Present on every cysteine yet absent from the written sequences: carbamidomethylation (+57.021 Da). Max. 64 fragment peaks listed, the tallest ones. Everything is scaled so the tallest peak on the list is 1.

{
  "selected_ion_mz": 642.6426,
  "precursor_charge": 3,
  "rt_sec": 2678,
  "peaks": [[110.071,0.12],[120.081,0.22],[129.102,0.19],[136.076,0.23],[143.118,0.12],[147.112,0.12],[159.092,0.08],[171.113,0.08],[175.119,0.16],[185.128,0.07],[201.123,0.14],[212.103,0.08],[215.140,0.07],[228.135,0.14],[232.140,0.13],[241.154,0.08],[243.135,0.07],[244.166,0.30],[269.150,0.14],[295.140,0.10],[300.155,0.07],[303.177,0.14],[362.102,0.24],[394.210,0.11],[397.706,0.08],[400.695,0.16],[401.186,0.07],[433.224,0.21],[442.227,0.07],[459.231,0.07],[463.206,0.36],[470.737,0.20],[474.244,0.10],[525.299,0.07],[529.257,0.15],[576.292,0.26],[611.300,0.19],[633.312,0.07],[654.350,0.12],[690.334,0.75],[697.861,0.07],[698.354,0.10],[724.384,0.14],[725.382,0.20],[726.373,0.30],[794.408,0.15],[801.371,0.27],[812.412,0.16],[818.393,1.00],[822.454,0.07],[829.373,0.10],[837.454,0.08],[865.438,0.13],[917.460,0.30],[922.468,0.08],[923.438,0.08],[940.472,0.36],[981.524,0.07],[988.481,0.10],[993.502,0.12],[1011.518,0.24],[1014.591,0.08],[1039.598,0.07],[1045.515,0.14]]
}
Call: MDDLGLGGDAGSLLHGNAGR
ID confidence: 0.99
Lower-ranked matches: nothing close
Molecular formula: C78H128N26O29S
Monoisotopic mass: 1924.9061 Da
Precursor error: -0.1 ppm
Explained intensity: 16%
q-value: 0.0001
Observed mass: 1924.906 Da
Order not shown by the fragments: M1-D3, L6-A10, G11-L13, G16-N17
Fragment assignments: H immonium 110.071, y1 175.119, y2 232.140, y3 303.177, b3 362.102, y5 474.244, y6 611.300, y15 2+ 697.861, y7 724.384, y16 2+ 726.373, y10 981.524
Probably co-isolated: NPTVLEASAGAVQNLCAGR (3+, m/z 643.33): b2 212.103, y4 463.206, b5 525.299, y5 576.292, y6 690.334, b7 725.382, b8 812.412, y7 818.393, y8 917.460, b10 940.472, y10 1045.515

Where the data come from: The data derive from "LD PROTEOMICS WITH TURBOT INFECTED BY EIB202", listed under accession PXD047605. The sample originates from Scophthalmus maximus. Conditions of this sample: material: liver lipid droplets; time: 48 hours post-injection; treatment: PBS injection (control). Peptides were produced with trypsin as the protease. Tandem mass spectra were obtained on Q Exactive HF by means of HCD fragmentation.